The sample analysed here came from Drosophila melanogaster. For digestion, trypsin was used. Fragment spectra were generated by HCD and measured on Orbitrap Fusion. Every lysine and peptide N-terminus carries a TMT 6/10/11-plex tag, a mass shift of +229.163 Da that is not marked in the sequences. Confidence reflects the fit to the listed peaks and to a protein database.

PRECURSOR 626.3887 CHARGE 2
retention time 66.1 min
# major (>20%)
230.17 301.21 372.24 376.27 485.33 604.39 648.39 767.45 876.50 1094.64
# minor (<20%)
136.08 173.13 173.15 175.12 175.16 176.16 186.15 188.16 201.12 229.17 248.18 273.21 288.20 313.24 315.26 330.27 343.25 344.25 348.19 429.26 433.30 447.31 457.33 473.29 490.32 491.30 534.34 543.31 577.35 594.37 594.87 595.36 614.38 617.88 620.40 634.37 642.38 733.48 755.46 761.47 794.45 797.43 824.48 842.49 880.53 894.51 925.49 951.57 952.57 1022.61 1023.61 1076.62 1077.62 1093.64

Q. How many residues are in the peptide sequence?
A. 7 residues in total.

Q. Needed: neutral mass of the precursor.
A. It comes to 1250.763 Da, via (m/z − 1.00728) × 2.

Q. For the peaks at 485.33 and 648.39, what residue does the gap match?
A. Subtraction gives 163.06, which matches the residue mass of tyrosine (Y) (163.06).

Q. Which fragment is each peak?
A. 376.27 (y1 +K); 491.30 (y2 +D); 604.39 (y3 +L); 767.45 (y4 +Y); 880.53 (y5 +L); 951.57 (y6 +A); 301.21 (b1 +A); 372.24 (b2 +A); 485.33 (b3 +L); 648.39 (b4 +Y); 761.47 (b5 +L); 876.50 (b6 +D); 473.29 (y2-H2O); 273.21 (a1); 344.25 (a2); 457.33 (a3); 620.40 (a4); 733.48 (a5); 348.19 (ALY internal); 136.08 (imm Y); 230.17 (intact tag); 952.57 (y6 iso1)

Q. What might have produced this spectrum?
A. AALYLDK 0.99
Probable co-eluting peptide: AGANVISLQYGSNK (3+), giving 429.26 (b3); 490.32 (y2); 543.31 (b4); 577.35 (y3); 634.37 (y4); 642.38 (b5); 755.46 (b6); 797.43 (y5); 842.49 (b7); 925.49 (y6)